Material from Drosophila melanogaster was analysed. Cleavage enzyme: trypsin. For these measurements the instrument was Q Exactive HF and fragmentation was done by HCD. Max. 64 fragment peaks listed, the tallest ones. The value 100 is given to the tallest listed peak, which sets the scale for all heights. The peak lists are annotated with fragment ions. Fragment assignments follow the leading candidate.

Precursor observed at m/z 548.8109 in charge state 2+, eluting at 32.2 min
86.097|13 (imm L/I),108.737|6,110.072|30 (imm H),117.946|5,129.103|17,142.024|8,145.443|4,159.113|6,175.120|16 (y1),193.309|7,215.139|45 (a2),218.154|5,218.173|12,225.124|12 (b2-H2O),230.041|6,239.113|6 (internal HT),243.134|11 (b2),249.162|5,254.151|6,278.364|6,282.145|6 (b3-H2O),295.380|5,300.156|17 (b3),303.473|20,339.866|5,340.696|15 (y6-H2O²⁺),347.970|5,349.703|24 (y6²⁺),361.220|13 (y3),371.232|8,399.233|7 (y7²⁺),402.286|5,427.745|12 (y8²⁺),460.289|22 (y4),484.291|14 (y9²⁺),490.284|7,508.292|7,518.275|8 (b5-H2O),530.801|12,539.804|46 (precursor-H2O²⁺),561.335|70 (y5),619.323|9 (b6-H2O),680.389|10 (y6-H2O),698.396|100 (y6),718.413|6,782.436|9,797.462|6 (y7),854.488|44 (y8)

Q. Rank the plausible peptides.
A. ELGVHTVSVR - 99%